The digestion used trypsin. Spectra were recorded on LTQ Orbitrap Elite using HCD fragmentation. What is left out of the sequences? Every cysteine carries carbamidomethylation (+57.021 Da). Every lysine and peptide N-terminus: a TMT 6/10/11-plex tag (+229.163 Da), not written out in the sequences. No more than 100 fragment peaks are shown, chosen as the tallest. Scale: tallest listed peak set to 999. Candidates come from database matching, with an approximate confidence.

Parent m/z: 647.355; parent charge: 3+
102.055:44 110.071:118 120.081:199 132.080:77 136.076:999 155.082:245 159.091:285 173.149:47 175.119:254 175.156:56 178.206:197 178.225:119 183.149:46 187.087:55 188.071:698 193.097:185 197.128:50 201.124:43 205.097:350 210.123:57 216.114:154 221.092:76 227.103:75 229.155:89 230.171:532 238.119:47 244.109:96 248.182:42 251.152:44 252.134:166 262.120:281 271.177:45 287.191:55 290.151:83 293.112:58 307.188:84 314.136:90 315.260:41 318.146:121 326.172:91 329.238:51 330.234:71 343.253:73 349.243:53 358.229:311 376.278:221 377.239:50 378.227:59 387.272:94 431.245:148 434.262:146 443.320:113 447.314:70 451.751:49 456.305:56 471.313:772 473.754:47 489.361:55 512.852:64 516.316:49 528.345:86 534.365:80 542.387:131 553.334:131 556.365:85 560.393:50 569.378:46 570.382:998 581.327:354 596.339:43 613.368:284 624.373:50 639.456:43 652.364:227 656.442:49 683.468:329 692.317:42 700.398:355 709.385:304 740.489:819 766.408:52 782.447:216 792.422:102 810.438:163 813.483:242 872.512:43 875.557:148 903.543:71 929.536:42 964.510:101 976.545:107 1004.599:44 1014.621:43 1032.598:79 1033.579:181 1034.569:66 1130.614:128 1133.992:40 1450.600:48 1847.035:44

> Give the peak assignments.
y1 at 175.119 | y3 at 387.272 | y4 at 516.316 | y5 at 613.368 | y5^2 at 307.188 | y6 at 700.398 | y7 at 813.483 | y8 at 976.545 | y9 at 1033.579 | y10 at 1130.614 | b1 at 377.239 | b2 at 434.262 | b3 at 581.327 | b4 at 652.364 | b5 at 709.385 | b6 at 810.438 | b8 at 964.510 | y2-NH3 at 271.177 | y5-NH3 at 596.339 | b6-H2O at 792.422 | a1 at 349.243 | a3 at 553.334 | a4 at 624.373 | int(SPE) at 314.136 | int(PGY) at 318.146 | int(PEV) at 326.172 | imm. E at 102.055 | imm. F at 120.081 | imm. Y at 136.076 | whole tag at 230.171

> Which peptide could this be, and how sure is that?
1) FGFAGTPGYLSPEVLR, secure, 99%

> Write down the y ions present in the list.
y1, y3, y4, y5, y6, y7, y8, y9 and y10.